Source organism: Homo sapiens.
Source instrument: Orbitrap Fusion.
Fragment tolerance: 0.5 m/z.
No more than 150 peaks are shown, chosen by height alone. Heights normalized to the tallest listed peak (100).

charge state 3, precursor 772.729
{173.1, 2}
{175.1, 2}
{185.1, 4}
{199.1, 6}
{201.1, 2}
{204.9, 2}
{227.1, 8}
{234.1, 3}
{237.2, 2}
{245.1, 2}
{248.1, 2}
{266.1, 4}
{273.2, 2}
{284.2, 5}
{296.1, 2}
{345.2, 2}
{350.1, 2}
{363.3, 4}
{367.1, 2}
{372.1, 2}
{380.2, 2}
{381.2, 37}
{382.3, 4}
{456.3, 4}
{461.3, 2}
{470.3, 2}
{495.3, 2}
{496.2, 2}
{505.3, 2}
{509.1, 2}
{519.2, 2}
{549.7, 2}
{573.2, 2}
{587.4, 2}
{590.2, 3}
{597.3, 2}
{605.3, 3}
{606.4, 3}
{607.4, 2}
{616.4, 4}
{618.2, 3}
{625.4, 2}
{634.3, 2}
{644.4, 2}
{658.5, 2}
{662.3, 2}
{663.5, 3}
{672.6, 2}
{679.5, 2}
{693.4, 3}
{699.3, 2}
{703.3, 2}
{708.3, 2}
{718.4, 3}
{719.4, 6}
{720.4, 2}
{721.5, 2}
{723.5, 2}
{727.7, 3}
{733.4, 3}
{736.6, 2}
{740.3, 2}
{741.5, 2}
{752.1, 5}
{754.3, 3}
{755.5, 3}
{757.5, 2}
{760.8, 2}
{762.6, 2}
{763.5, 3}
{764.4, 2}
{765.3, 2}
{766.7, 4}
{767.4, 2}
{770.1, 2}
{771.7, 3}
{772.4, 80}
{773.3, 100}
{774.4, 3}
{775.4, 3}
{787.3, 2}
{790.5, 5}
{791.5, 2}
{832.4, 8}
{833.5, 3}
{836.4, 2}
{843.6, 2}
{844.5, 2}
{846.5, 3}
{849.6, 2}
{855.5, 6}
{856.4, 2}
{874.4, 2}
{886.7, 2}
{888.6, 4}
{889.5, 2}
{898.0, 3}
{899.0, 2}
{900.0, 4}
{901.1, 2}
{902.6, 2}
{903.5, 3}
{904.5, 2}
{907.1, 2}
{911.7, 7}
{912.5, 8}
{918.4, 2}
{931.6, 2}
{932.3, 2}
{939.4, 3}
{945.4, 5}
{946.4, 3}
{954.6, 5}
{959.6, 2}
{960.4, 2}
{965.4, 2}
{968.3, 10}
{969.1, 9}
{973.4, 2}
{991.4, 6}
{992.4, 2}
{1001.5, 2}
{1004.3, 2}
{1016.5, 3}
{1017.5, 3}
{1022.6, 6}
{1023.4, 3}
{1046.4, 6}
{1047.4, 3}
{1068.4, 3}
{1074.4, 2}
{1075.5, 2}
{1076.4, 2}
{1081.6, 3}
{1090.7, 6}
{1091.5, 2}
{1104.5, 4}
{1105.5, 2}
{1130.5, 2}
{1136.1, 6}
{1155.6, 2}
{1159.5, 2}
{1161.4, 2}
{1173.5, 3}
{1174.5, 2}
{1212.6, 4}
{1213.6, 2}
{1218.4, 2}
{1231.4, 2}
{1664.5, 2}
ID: K(+8)K(+8)DDDDEEIGGPK(+8)EELIPEK(+8)
Reliability: confident, 99%
Modified residues: a heavy SILAC label on K1, a heavy SILAC label on K2, a heavy SILAC label on K13 and a heavy SILAC label on K20 | Formula: C73[13C]24H158N16[15N]8O39 | Calculated monoisotopic mass: 2315.1686 Da | Explained intensity: 22% | Bond coverage: 14 of 19 | From protein: N-alpha-acetyltransferase 15, NatA auxiliary subunit (NAA15, Q9BXJ9) | Residues: 627-646 | Protein's organism: Homo sapiens
Peak labels:
y2-H2O: 266.1
b2: 273.2
y2: 284.2
y3-H2O: 363.3
y3: 381.2
y3 13C: 382.3
b5: 618.2
y12²⁺: 663.5
y6-H2O: 718.4
b6: 733.4
y6: 736.6
precursor-H2O³⁺: 766.7
b15²⁺: 855.5
b16²⁺: 911.7
b17²⁺: 968.3
b8-H2O: 973.4
b8: 991.4
b8 13C: 992.4
y8: 1001.5
b18²⁺: 1017.5
y18²⁺: 1022.6
y19²⁺: 1090.7
b9: 1104.5
b9 13C: 1105.5
y10: 1155.6
b10: 1161.4
y11: 1212.6
y11 13C: 1213.6
b11: 1218.4